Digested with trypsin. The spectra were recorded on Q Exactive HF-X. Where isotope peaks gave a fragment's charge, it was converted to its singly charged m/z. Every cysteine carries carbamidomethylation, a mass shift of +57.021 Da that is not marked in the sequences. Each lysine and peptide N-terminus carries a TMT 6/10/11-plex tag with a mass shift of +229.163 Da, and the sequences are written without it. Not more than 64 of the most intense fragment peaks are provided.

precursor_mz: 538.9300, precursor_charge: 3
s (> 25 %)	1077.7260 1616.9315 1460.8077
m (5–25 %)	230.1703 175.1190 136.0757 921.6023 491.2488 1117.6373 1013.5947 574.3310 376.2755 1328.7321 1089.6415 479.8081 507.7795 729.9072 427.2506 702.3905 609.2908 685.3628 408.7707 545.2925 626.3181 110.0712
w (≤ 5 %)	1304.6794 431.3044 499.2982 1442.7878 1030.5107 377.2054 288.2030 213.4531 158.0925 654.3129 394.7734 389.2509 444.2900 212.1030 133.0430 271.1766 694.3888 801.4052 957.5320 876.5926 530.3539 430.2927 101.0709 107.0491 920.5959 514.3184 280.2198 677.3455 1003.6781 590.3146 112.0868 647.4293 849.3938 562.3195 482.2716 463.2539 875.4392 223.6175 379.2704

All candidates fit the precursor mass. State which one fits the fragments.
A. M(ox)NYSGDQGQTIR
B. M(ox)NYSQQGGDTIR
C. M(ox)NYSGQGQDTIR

Answer: A
Per candidate, the matched b and y ions number 8 for A, 6 for B and 6 for C.

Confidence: high, 99%
What each peak is: 175.1190 is y1 +R; 288.2030 is y2 +I; 389.2509 is y3 +T; 574.3310 is y5 +GQ; 702.3905 is y6 +Q; 377.2054 is b1 +M(ox); 491.2488 is b2 +N; 654.3129 is b3 +Y; 158.0925 is y1-NH3; 271.1766 is y2-NH3; 499.2982 is y4-H2O; 685.3628 is y6-NH3; 427.2506 is b2-CH4SO; 590.3146 is b3-CH4SO; 677.3455 is b4-CH4SO; 849.3938 is b6-CH4SO; 463.2539 is a2; 626.3181 is a3; 101.0709 is Q immonium; 112.0868 is R-NH3 immonium; 136.0757 is Y immonium; 230.1703 is cleaved tag